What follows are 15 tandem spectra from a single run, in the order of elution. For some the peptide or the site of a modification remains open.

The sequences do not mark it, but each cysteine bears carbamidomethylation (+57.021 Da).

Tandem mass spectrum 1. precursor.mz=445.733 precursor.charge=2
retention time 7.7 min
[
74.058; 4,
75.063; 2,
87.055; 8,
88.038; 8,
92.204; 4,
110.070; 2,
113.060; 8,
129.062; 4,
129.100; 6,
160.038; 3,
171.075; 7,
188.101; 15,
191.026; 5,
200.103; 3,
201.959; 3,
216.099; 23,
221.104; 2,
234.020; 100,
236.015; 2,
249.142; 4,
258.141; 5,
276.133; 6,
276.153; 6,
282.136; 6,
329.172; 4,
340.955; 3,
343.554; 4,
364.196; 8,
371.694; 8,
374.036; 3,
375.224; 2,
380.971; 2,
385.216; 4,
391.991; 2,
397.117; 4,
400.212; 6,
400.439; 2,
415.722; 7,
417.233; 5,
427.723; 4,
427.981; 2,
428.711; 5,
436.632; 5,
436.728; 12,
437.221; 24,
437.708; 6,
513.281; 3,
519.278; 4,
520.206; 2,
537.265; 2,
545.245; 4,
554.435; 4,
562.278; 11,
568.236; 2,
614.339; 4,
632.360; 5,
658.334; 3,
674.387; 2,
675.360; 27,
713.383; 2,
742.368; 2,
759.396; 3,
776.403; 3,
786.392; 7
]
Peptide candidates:
- NTIK[Carbamyl]DEK	0.90
Fragment matches: {"y2 +EK": 276.153, "y4 +K[Carbamyl]D": 562.278, "y5 +I": 675.360, "y6 +T": 776.403, "b2 +NT": 216.099, "b3 +I": 329.172, "y1-18": 129.100, "y2-18": 258.141, "y4-17": 545.245, "y5-17": 658.334, "a1": 87.055, "a2": 188.101, "precursor-18^2+": 436.728, "precursor-17^2+": 437.221, "int IK[Carbamyl]D": 400.212, "immonium D": 88.038}

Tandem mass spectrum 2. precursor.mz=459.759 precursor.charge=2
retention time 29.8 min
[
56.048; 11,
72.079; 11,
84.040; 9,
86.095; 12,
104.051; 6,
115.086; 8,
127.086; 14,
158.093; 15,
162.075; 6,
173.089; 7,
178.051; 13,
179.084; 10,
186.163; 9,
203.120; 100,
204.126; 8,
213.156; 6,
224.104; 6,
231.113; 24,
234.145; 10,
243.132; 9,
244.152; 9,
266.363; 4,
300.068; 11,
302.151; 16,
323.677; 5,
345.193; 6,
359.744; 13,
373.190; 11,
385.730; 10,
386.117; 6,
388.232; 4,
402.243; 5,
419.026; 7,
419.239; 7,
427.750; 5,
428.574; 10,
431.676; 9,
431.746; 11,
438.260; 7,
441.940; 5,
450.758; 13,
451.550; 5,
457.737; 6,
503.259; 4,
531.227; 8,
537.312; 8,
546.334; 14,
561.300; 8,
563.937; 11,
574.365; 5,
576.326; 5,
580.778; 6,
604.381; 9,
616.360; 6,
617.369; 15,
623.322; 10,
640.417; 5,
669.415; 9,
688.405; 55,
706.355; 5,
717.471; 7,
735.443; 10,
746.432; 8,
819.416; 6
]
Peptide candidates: not identified

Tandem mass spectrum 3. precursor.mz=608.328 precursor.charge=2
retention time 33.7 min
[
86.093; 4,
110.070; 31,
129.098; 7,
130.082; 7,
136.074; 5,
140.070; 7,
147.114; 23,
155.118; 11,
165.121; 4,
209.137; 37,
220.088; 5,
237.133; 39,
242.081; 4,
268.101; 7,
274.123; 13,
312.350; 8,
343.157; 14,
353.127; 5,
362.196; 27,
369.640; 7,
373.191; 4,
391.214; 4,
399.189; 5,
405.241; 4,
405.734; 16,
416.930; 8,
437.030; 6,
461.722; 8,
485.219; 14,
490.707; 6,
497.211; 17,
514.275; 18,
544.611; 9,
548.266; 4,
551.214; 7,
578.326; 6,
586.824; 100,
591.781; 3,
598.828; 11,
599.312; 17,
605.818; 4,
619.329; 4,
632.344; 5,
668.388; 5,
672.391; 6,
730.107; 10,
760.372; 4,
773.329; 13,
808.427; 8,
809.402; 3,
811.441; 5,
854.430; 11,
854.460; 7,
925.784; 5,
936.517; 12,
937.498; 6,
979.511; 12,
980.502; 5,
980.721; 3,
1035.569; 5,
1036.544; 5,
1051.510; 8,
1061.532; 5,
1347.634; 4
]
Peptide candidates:
- HVK[Carbamyl]FLADGSAK	0.90
Fragment matches: {"y1 +K": 147.114, "y6": 548.266, "y8 +FL": 808.427, "y9 +K[Carbamyl]": 979.511, "b2 +HV": 237.133, "b5 +K[Carbamyl]FL": 668.388, "b7 +AD": 854.460, "b3-17": 391.214, "b9-18": 980.502, "a2": 209.137, "precursor-18^2+": 599.312, "immonium H": 110.070}

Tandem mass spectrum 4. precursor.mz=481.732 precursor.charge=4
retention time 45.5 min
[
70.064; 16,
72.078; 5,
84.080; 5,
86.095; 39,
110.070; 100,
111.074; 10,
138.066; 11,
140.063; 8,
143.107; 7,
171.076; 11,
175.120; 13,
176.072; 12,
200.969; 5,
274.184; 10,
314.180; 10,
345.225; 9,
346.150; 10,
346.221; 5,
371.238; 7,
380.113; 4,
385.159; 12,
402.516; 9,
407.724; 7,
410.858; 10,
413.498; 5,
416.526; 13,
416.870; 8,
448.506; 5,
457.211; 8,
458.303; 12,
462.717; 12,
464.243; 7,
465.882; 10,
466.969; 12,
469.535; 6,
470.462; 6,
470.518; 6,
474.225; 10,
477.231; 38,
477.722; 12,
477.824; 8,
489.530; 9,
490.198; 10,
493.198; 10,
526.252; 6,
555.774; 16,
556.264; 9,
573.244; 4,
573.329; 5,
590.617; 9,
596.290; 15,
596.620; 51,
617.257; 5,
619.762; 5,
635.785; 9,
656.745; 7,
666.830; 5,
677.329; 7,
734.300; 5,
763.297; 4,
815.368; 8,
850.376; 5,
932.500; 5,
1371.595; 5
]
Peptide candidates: no confident match

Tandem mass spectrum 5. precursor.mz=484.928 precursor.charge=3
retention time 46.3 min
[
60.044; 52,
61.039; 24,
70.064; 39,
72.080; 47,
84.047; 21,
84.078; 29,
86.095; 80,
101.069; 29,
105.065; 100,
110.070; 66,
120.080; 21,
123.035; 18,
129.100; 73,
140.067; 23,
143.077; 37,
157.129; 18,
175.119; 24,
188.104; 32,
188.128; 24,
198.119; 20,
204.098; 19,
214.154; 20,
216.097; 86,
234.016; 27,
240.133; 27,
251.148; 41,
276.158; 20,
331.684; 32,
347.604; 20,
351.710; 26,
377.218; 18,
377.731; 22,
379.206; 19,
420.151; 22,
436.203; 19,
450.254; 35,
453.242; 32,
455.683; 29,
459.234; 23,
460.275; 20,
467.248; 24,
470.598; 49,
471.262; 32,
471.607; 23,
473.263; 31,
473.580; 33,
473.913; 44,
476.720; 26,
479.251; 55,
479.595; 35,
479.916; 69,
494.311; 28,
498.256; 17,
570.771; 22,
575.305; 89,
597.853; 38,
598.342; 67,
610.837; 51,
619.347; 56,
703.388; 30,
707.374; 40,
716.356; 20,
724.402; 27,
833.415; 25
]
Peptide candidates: no peptide assigned

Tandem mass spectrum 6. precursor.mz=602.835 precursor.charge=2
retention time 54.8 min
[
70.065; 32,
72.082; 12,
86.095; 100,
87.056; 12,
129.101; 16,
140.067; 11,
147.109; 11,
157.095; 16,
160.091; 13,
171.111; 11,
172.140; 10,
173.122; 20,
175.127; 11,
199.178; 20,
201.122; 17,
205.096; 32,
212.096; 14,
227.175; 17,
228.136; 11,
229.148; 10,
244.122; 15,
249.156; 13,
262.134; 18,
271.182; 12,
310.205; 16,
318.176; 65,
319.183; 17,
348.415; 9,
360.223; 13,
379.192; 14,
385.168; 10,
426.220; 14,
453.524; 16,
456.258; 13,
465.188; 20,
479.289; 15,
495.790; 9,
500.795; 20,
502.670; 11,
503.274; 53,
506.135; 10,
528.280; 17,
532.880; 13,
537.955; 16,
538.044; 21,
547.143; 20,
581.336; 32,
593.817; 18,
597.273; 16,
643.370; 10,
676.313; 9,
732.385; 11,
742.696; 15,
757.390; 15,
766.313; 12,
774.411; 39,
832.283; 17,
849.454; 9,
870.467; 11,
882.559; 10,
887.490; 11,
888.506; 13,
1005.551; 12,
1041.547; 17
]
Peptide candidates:
- GFILGK[Carbamyl]DAVNK	0.30
- anything else	0.70
Fragment matches: {"y3 +VNK": 360.223, "y8": 887.490, "y9^2+ +I": 500.795, "b2 +GF": 205.096, "b3 +I": 318.176, "b7": 774.411, "y1-18": 129.101, "y5-18": 528.280, "y8-17": 870.467, "b7-17": 757.390, "b7-17^2+": 379.192, "immonium V": 72.082, "immonium L/I": 86.095, "immonium N": 87.056}

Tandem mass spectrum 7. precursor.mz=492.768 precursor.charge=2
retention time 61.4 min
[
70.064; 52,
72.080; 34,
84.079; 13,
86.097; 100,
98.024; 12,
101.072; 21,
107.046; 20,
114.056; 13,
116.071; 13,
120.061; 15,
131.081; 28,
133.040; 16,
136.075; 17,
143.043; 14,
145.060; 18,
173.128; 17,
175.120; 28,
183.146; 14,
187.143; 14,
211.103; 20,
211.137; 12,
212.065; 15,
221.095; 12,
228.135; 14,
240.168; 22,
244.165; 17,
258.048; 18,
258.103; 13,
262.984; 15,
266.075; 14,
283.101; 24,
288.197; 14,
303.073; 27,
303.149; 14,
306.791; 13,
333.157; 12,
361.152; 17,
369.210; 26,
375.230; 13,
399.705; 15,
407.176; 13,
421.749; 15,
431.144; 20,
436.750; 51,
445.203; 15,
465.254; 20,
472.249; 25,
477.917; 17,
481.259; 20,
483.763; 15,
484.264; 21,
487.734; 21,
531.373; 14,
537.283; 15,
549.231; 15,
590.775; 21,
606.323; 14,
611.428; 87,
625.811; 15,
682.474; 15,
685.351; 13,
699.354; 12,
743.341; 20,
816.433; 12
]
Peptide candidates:
- [Formyl]-NCAPLILR	0.90
Fragment matches: {"y1 +R": 175.120, "y2 +L": 288.197, "y5 +PLI": 611.428, "y6 +A": 682.474, "y7^2+ +C": 421.749, "b1 +[Formyl]-N": 143.043, "b2 +C": 303.073, "precursor-18^2+": 483.763, "precursor-17^2+": 484.264, "immonium P": 70.064, "immonium L/I": 86.097}

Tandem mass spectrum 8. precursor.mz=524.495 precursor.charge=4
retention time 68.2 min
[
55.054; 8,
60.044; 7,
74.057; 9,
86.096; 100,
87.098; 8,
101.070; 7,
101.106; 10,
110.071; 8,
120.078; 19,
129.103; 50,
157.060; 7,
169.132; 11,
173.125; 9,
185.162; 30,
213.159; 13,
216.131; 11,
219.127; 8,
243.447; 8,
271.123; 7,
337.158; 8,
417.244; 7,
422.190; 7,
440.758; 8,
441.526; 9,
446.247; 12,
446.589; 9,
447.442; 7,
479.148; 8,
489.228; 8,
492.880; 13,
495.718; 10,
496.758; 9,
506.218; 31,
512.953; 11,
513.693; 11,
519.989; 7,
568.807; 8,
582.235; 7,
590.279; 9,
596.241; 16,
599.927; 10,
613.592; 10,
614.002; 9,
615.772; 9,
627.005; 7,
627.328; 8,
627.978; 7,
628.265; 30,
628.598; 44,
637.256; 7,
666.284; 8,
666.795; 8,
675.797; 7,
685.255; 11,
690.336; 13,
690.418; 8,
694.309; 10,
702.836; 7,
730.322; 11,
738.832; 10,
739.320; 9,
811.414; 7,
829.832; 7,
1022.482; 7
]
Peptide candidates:
- VLSTEEIDEHLTAISERD + a calcium ion in place of two protons (+37.947 Da) (site open)	0.35
- anything else	0.65
Fragment matches: {"y4": 506.218, "y6 +AI": 690.336, "y16^3+": 628.265, "b2 +VL": 213.159, "b10^2+": 596.241, "b13^2+ +LTA": 738.832, "y6-17^2+": 337.158, "b12-18^2+": 694.309, "a2": 185.162, "precursor-18^4+": 519.989, "immonium S": 60.044, "immonium L/I": 86.096, "immonium H": 110.071, "immonium L/I 13C": 87.098, "y16^3+ 13C": 628.598}

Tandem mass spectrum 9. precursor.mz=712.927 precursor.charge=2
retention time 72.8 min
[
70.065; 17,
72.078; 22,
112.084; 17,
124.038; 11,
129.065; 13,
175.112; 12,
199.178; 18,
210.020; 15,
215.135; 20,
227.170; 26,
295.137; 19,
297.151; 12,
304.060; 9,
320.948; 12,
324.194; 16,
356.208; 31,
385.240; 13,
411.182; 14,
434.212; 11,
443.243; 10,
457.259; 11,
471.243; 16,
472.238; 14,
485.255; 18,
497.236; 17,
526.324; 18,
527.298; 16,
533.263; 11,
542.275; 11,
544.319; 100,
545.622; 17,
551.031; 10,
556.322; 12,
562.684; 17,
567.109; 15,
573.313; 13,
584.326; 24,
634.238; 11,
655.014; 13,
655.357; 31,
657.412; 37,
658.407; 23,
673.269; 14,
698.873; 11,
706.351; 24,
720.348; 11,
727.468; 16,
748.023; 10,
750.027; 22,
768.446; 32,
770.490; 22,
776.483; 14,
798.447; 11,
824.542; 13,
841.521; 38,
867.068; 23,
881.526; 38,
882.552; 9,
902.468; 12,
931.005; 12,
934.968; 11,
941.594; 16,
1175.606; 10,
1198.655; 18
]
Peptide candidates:
- ILEEVALIPTK[Carbamyl]R	0.40
- anything else	0.60
Fragment matches: {"y4": 544.319, "y5 +I": 657.412, "y6 +L": 770.490, "y7 +A": 841.521, "y10 +EEV": 1198.655, "b2 +IL": 227.170, "b4 +EE": 485.255, "b5 +V": 584.326, "b6 +A": 655.357, "b7 +L": 768.446, "b8 +I": 881.526, "y4-17": 527.298, "y9-18^2+": 526.324, "a2": 199.178, "int LEEV": 471.243, "immonium P": 70.065, "immonium V": 72.078}

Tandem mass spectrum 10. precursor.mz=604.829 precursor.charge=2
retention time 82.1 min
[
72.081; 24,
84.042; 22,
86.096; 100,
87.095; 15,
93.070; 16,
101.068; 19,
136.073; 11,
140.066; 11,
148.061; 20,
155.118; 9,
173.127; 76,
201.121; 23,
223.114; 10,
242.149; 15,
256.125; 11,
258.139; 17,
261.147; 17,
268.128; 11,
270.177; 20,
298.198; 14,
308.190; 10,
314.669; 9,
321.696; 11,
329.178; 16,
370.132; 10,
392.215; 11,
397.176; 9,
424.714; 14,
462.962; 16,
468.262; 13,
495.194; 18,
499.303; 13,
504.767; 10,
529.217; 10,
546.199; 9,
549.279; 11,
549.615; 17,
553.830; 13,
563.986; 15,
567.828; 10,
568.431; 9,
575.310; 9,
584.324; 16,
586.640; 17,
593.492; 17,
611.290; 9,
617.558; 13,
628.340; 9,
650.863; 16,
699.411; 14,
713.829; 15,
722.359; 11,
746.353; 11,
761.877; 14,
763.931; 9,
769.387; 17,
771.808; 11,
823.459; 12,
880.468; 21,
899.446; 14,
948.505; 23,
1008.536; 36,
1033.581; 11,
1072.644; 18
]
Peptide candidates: unassigned

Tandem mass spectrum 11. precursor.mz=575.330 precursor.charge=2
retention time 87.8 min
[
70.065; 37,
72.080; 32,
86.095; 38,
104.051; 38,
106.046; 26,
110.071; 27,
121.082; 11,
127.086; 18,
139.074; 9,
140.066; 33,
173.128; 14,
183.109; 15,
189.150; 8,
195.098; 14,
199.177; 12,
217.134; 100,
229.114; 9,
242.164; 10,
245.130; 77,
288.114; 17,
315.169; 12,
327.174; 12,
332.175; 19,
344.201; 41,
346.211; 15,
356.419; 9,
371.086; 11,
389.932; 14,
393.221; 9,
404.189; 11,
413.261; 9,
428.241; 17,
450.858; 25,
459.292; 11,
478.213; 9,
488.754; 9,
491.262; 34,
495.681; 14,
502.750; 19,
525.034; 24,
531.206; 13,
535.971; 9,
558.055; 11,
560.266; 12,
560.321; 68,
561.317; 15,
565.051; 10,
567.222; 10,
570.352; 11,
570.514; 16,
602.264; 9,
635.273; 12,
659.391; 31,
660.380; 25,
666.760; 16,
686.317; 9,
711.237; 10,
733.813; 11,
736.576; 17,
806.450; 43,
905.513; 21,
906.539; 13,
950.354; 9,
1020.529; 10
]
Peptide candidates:
- MLVFVPPHPL	0.45
- anything else	0.55
Fragment matches: {"y5": 560.321, "y6 +V": 659.391, "y7 +F": 806.450, "y8 +V": 905.513, "b2 +ML": 245.130, "b3 +V": 344.201, "b4 +F": 491.262, "a2": 217.134, "int VFV": 346.211, "int LVFV": 459.292, "immonium P": 70.065, "immonium V": 72.080, "immonium L/I": 86.095, "immonium M": 104.051, "immonium H": 110.071}

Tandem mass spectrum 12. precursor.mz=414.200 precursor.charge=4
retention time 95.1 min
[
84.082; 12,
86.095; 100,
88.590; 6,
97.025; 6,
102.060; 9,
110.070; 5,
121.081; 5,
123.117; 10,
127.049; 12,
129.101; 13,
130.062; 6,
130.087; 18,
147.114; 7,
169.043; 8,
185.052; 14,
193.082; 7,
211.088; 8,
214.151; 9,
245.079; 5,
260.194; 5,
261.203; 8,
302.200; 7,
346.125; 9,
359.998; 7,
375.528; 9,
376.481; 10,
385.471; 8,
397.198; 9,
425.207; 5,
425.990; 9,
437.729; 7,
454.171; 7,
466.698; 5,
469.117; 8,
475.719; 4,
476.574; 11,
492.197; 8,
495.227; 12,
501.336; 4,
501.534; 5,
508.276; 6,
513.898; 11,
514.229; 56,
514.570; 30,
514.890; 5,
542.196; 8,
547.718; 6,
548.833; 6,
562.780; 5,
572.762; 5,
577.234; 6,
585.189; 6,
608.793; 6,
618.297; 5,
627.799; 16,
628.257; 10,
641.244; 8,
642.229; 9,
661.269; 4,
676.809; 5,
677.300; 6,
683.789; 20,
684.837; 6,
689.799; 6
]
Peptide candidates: unassigned

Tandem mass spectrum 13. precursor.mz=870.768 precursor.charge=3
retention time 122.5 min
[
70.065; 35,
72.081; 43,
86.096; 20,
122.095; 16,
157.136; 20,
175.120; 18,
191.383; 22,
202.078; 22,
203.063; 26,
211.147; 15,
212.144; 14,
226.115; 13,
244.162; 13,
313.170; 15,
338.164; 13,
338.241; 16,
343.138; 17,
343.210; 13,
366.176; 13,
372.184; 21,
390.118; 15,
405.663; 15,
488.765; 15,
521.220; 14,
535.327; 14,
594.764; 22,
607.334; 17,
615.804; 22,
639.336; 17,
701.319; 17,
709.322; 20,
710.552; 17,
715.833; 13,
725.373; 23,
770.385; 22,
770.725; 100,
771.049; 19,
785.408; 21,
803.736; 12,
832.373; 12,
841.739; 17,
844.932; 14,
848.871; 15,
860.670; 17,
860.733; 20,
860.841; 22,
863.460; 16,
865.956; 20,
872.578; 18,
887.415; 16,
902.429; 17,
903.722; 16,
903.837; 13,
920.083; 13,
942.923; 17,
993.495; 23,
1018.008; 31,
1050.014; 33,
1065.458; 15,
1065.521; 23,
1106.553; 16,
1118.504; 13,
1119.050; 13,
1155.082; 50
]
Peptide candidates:
- SDVPIITPNELAEADGLLFGFPTR plus a potassium ion in place of a proton (+37.956 Da), site not determined	0.20
- HSYSTSFTSVHGERPSAEYAKLR	0.05
- anything else	0.75
The fragments do not clearly separate these candidates.
Fragment matches (best match): {"y1 +R": 175.120, "y19^2+": 1050.014, "y20^2+ +I": 1106.553, "y21^2+ +P": 1155.082, "y21^3+": 770.385, "b2 +SD": 203.063, "immonium P": 70.065, "immonium V": 72.081, "immonium L/I": 86.096}

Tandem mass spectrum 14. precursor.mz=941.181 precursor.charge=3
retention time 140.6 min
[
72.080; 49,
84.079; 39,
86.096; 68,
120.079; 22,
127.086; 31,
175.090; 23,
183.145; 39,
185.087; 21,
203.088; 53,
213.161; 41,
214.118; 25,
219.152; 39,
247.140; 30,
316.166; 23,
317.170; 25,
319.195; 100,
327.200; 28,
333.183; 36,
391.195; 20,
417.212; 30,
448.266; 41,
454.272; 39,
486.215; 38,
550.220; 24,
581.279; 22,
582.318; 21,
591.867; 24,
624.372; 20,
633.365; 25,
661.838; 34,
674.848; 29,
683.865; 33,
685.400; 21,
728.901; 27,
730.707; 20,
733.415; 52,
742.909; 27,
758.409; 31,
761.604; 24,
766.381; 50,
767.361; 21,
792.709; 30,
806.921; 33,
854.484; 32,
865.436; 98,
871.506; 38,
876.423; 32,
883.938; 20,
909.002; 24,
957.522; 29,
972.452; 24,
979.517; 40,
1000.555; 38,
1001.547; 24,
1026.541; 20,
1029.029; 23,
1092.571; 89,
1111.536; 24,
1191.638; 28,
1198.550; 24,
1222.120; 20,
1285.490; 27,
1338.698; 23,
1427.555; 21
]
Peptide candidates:
- AMITK[Carbamyl]GLIEPISSVFVNLVNADFTAK	0.40
- anything else	0.60
Fragment matches: {"y3 +TAK": 319.195, "y7": 766.381, "y8 +V": 865.436, "y10 +NL": 1092.571, "y11 +V": 1191.638, "y12 +F": 1338.698, "b2 +AM": 203.088, "b3 +I": 316.166, "b4 +T": 417.212, "b7 +K[Carbamyl]GL": 758.409, "b8 +I": 871.506, "b9 +E": 1000.555, "b8-17": 854.484, "b13-18^2+": 683.865, "b14-18^2+": 733.415, "a2": 175.090, "int VN": 214.118, "int VNL": 327.200, "immonium V": 72.080, "immonium K-17": 84.079, "immonium L/I": 86.096, "immonium F": 120.079}

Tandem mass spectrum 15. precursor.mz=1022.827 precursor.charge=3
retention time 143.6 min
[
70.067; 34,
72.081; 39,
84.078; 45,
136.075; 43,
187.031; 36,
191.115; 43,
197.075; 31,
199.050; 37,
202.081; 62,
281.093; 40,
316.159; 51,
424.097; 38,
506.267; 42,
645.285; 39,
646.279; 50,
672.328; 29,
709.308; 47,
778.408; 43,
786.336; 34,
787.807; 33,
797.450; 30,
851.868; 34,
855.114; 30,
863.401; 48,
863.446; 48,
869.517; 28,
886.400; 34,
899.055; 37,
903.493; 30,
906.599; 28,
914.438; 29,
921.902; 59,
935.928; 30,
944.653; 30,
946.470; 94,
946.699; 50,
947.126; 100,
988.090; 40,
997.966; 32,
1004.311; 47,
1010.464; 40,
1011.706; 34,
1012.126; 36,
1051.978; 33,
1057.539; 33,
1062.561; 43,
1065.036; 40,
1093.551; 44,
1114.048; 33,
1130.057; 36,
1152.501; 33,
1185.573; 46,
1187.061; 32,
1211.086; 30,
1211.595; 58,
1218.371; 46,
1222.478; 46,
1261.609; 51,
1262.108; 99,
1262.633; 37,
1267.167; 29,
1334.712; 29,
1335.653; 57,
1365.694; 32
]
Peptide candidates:
- NDPAFTYEETVQTAISALQSVLQEDFK with a sodium ion in place of a proton (+21.982 Da); the site is not settled	0.30
- anything else	0.70
Fragment matches: {"y9": 1093.551, "y19^2+": 1065.036, "y21^2+ +YE": 1211.086, "y22^2+ +T": 1261.609, "b6": 646.279, "a2": 202.081, "immonium P": 70.067, "immonium V": 72.081, "immonium Y": 136.075, "y21^2+ 13C": 1211.595, "y22^2+ 13C": 1262.108}

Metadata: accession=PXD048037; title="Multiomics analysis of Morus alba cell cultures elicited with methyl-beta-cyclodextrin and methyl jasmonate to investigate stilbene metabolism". Source organism: Morus alba. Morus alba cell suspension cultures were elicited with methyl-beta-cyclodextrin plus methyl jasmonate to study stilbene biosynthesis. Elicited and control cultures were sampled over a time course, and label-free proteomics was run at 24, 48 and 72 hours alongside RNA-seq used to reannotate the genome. Experimental condition: material: suspension culture cells; extract: total protein, phenol extraction, tryptic digest. Proteins were proteolysed with trypsin. MS/MS on 6550 iFunnel Q-TOF LC/MS, fragmentation by CID.